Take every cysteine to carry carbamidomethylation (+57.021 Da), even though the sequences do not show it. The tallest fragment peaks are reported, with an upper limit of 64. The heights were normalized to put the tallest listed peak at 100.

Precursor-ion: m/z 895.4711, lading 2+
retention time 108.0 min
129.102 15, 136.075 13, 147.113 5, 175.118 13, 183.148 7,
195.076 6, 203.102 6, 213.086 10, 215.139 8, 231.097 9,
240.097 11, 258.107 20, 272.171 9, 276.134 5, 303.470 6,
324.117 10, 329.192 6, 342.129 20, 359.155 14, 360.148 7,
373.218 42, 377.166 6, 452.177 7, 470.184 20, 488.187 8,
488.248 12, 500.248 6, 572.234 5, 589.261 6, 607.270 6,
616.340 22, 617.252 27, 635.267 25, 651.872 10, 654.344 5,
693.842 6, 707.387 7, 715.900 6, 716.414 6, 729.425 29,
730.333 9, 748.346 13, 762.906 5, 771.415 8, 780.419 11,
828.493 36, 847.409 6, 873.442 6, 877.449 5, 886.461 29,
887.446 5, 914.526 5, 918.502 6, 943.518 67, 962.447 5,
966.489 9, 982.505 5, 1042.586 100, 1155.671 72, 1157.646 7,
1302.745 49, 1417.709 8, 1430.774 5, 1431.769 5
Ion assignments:
  175.12 y1
  203.10 a2
  213.09 b2-H2O
  231.10 b2
  240.10 int. EQ-H2O
  258.11 int. EQ
  272.17 y2
  276.13 int. QF
  342.13 b3-H2O
  359.16 int. TEQ
  373.22 y3
  470.18 b4-H2O
  488.25 y4
  607.27 a5
  616.34 y5
  617.25 b5-H2O
  635.27 b5
  651.87 y11²⁺
  707.39 y12-NH3²⁺
  715.90 y12²⁺
  729.43 y6
  730.33 b6-H2O
  748.35 b6
  771.42 y13-H2O²⁺
  780.42 y13²⁺
  828.49 y7
  847.41 b7
  886.46 precursor-H2O²⁺
  943.52 y8
  962.45 b8
  1042.59 y9
  1155.67 y10
  1302.75 y11
  1417.71 b12
Candidate: ETEQFIVDVLKDTPR
Match confidence: almost certain
Elemental formula: C79H128N20O27 | Calculated monoisotopic mass: 1788.9258 Da | Error: +1.0 ppm | Bonds covered: 13 of 14 | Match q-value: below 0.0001 | Protein: RNA helicase (BATR1942_21115, A0ABM5M4F1) | Residues: 389-403 | Protein's organism: Bacillus atrophaeus | Residues whose order the peaks leave open: E1-T2

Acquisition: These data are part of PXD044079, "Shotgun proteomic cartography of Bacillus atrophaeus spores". The biological material was derived from Bacillus atrophaeus ATCC 9372. Experimental condition: strain: ATCC 9372; material: spores; extract: SDS-PAGE single band, trypsin digest. Digestion protease: trypsin. Acquisition was done on Q Exactive HF.